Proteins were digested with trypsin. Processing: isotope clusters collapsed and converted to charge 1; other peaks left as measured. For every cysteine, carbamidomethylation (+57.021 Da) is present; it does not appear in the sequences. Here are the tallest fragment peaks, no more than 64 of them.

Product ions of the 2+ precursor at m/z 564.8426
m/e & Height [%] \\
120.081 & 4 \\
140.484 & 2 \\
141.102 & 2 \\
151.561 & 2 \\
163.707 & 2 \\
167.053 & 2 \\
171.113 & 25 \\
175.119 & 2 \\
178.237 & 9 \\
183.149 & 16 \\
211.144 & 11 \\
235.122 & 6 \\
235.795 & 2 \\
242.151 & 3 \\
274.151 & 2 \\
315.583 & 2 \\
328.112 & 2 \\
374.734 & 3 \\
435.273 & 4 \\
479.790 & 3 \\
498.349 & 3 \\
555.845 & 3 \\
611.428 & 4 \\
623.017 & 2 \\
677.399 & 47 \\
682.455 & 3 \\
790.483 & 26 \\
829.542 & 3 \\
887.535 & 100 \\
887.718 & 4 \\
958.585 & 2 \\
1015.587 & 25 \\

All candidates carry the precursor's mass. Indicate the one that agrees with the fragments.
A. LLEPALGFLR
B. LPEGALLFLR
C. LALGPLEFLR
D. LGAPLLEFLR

The peptide is LGAPLLEFLR (D). b and y ions that find a matching peak: 3 for A, 4 for B, 4 for C and 9 for D.

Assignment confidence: secure
Ions assigned: y1 (175.119); y3 (435.273); y5 (677.399); y6 (790.483); y7 (887.535); y8++ (479.790); y9 (1015.587); b2 (171.113); b3 (242.151); internal PL-CO (183.149); internal PL (211.144); F immonium (120.081)